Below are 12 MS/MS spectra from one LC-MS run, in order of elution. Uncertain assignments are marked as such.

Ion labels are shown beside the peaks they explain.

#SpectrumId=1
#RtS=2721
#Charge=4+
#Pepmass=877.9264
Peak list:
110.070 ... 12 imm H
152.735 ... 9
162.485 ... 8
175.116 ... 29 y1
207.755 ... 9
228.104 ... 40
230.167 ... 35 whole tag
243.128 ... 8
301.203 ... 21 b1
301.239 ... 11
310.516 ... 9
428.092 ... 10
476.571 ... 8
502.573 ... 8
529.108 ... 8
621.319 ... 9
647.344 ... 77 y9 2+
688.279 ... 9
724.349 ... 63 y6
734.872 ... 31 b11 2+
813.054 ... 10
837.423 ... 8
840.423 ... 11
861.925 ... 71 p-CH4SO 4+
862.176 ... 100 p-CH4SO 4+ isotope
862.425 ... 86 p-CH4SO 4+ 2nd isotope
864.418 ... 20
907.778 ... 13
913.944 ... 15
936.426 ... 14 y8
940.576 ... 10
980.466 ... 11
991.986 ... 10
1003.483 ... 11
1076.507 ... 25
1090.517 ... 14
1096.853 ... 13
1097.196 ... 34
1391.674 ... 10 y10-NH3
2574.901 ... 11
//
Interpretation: [TMT6plex]-AHSTVETERLDQEEM[Oxidation]VDK[TMT6plex]PDIGSYER [tentative, 60%]
Precursor neutral mass: 3507.676 Da

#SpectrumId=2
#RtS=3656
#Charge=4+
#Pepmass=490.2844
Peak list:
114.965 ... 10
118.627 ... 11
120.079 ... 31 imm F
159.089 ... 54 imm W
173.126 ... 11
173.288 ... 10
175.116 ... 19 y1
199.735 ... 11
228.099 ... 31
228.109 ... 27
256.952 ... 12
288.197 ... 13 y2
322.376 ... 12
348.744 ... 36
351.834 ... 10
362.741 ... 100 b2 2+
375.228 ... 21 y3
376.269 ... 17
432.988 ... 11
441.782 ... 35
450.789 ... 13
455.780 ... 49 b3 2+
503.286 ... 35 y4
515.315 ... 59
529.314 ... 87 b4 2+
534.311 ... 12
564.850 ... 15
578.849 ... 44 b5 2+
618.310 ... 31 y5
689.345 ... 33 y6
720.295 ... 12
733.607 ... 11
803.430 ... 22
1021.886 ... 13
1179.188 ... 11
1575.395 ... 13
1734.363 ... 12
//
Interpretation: [TMT6plex]-K[TMT6plex]HWFVLADQSLR [firm, 99%]
Calculated monoisotopic mass: 1957.1303 Da
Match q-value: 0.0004
Precursor neutral mass: 1957.108 Da
Residues the ladder does not order: K1-H2

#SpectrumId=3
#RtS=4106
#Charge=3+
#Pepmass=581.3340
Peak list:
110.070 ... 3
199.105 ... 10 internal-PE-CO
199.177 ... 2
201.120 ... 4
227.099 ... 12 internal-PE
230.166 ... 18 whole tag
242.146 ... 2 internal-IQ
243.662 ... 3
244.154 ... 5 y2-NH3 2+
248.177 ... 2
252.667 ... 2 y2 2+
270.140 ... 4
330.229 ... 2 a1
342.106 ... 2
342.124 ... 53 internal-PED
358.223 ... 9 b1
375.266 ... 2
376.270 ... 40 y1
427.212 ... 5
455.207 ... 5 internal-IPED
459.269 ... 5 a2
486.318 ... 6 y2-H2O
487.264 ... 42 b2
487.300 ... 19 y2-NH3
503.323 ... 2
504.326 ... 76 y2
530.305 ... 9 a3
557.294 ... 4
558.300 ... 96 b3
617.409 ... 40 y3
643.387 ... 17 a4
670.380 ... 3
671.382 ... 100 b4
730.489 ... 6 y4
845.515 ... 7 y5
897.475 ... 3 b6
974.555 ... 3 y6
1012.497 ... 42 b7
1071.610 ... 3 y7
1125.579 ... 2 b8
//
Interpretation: [TMT6plex]-QEAIPEDIIQK[TMT6plex] [firm, 99%]
Calculated monoisotopic mass: 1741.0027 Da
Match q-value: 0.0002
Precursor neutral mass: 1740.980 Da
Residues the ladder does not order: none

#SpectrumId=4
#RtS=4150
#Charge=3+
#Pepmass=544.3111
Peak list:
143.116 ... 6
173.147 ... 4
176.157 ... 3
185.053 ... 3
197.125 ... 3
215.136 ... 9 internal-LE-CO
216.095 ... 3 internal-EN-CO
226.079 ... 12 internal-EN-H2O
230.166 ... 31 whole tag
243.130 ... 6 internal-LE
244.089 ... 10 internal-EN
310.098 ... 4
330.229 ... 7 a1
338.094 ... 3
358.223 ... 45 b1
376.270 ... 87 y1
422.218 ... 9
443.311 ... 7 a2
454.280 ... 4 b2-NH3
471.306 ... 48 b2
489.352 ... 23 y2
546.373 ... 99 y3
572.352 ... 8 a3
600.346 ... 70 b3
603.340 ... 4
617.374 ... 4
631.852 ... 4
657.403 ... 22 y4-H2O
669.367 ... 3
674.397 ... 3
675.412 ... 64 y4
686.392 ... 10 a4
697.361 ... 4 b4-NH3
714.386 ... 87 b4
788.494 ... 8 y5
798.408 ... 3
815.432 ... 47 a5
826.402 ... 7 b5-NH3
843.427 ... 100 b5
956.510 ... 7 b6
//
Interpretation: [TMT6plex]-QLENELEGLK[TMT6plex] [firm, 99%]
Calculated monoisotopic mass: 1629.9343 Da
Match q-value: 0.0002
Precursor neutral mass: 1629.911 Da
Residues the ladder does not order: none

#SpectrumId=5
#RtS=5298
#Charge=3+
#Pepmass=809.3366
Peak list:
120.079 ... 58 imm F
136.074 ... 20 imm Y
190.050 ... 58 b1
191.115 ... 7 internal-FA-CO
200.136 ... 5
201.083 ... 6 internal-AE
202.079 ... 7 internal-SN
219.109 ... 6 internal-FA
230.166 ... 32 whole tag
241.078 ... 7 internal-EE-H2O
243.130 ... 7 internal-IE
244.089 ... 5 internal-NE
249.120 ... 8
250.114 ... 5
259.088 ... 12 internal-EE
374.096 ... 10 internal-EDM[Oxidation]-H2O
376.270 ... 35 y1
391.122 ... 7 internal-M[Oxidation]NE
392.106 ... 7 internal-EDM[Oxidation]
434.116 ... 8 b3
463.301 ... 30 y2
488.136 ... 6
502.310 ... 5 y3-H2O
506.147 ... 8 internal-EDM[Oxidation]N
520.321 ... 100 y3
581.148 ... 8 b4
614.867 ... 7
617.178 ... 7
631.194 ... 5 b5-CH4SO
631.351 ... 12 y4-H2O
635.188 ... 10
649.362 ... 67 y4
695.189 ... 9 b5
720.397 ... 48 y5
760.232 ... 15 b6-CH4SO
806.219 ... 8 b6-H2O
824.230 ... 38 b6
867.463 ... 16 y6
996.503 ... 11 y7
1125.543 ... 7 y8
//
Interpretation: [Acetyl]-M[Oxidation]EDM[Oxidation]NEYSNIEEFAEGSK[TMT6plex] [firm, 99%]
Calculated monoisotopic mass: 2425.0140 Da
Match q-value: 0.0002
Precursor neutral mass: 2424.988 Da
Residues the ladder does not order: E2-D3, Y7-I10

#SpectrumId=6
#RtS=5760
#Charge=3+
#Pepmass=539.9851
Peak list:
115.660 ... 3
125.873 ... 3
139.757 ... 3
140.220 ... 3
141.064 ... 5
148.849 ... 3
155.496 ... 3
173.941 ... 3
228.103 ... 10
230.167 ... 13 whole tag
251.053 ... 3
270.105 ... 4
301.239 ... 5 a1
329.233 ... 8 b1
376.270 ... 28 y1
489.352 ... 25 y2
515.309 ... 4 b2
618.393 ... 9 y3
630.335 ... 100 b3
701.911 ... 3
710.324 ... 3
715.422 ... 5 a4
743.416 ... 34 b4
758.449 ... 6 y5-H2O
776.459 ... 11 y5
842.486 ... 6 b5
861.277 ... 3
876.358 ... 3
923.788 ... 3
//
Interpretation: [TMT6plex]-VWDIVGTELK[TMT6plex] [firm, 99%]
Calculated monoisotopic mass: 1616.9543 Da
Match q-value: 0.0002
Precursor neutral mass: 1616.933 Da
Residues the ladder does not order: G6-T7

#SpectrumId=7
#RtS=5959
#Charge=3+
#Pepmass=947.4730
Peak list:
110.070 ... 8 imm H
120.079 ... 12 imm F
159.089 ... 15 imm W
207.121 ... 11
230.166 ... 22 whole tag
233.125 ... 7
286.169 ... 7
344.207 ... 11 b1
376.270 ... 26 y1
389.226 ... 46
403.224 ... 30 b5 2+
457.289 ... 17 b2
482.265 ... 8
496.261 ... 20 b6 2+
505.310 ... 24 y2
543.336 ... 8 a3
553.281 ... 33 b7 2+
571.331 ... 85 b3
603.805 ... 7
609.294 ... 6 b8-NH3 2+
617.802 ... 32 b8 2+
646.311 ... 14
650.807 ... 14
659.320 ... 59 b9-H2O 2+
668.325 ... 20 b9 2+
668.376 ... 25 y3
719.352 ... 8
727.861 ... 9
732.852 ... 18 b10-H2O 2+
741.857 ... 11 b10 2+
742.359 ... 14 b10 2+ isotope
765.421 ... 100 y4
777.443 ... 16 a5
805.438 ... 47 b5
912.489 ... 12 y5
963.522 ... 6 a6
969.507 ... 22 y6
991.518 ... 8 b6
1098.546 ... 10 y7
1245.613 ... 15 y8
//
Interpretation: [TMT6plex]-NLNPHWNETFLFEGFPYEK[TMT6plex] [firm, 99%]
Calculated monoisotopic mass: 2839.4375 Da
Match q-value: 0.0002
Precursor neutral mass: 2839.397 Da
Residues the ladder does not order: P4-H5

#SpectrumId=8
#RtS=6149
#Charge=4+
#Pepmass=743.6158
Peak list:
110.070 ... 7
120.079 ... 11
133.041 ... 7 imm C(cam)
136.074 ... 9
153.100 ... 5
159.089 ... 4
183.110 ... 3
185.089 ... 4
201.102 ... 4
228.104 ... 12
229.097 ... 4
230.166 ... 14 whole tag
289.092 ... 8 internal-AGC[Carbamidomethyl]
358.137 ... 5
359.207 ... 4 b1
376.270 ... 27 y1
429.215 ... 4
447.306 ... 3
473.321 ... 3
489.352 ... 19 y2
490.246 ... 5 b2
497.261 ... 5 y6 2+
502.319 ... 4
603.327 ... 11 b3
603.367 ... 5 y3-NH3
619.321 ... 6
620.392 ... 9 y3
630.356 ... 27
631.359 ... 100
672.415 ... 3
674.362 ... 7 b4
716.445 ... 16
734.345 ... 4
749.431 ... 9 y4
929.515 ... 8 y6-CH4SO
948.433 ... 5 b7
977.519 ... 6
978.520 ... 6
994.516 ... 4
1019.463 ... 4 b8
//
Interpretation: [TMT6plex]-EMLAGC[Carbamidomethyl]GAGTC[Carbamidomethyl]QVIVTTPM[Oxidation]EMLK[TMT6plex] [good, 90%]
Calculated monoisotopic mass: 2970.4763 Da
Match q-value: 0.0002
Precursor neutral mass: 2970.434 Da
Residues the ladder does not order: G5-G7, G9-T17, P18-M19

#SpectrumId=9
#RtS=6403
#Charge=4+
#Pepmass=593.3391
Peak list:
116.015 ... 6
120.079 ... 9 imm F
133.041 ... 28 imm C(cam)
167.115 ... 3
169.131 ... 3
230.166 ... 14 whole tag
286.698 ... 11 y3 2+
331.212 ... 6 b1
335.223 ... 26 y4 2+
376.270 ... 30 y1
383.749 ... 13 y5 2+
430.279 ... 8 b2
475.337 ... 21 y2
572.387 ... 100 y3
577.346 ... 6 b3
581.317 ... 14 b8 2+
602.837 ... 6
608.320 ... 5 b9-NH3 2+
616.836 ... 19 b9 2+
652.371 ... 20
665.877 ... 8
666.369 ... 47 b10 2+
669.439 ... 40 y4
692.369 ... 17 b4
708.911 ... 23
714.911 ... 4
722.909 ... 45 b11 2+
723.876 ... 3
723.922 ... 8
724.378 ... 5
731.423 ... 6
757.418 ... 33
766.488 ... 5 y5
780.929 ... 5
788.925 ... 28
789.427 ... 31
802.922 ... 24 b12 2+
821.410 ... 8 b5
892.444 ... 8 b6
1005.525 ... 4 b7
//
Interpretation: [TMT6plex]-TVFDEAIRAVLC[Carbamidomethyl]PPPVK[TMT6plex] [firm, 99%]
Calculated monoisotopic mass: 2369.3547 Da
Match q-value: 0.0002
Precursor neutral mass: 2369.327 Da
Residues the ladder does not order: none

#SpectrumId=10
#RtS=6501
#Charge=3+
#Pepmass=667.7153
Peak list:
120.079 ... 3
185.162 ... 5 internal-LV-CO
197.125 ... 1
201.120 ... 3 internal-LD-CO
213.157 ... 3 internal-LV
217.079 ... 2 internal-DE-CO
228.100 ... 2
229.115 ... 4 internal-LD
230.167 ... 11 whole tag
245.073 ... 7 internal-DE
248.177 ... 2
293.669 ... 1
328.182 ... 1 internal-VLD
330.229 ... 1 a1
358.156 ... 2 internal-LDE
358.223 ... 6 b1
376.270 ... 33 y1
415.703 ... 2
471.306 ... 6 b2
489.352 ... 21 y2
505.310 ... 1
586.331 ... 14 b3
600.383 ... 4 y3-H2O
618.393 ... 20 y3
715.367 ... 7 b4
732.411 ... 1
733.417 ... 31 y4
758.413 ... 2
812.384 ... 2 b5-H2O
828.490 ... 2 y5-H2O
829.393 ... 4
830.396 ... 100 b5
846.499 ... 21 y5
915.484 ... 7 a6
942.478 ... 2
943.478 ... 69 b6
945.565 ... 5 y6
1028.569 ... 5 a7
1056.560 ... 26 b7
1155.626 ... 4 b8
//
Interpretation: [TMT6plex]-QLDEDLLVLDELK[TMT6plex] [firm, 99%]
Calculated monoisotopic mass: 2000.1447 Da
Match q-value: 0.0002
Precursor neutral mass: 2000.124 Da
Residues the ladder does not order: none

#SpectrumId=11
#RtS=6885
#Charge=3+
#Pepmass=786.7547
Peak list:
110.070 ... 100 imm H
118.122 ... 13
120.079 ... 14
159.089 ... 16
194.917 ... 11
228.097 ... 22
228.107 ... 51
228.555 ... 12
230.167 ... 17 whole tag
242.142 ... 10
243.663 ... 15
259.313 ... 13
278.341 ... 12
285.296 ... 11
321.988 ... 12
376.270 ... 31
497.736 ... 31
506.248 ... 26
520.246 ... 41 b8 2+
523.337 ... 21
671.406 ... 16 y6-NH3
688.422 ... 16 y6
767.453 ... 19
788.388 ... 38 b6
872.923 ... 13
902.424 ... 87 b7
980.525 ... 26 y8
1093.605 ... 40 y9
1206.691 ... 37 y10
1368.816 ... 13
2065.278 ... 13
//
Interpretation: [TMT6plex]-LDTGGDNHLLLYELSSIIR [good, 90%]
Calculated monoisotopic mass: 2357.2794 Da
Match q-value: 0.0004
Precursor neutral mass: 2357.242 Da
Residues the ladder does not order: L1-D6, Y12-E13, L14-R19

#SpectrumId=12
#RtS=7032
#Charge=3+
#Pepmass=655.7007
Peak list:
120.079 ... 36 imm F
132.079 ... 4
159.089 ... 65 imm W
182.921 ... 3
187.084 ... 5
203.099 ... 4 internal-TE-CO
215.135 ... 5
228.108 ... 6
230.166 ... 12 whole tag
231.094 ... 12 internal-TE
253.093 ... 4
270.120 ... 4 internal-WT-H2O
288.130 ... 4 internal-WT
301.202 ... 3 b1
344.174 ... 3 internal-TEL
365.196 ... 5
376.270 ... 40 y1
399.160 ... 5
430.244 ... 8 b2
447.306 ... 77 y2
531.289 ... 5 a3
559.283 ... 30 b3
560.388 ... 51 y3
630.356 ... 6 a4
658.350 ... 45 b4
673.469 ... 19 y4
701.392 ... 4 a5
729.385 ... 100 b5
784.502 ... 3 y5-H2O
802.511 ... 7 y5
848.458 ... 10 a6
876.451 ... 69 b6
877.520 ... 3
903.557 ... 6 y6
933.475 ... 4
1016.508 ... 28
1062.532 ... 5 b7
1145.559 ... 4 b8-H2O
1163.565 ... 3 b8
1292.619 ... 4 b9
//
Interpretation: [TMT6plex]-AEEVAFWTELLAK[TMT6plex] [firm, 99%]
Calculated monoisotopic mass: 1964.1025 Da
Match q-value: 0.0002
Precursor neutral mass: 1964.080 Da
Residues the ladder does not order: none

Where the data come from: Organism(s): Mus musculus. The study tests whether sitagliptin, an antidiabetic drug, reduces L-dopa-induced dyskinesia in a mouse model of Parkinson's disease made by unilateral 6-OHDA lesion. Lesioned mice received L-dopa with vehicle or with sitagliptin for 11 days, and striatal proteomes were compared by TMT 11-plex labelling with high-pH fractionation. Sample conditions: run type: fraction series; material: striatum; mixed conditions: vehicle + L-dopa and sitagliptin + L-dopa; fraction: fraction 11. Digested with trypsin. The instrument was Orbitrap Exploris 240, and the fragmentation method was HCD.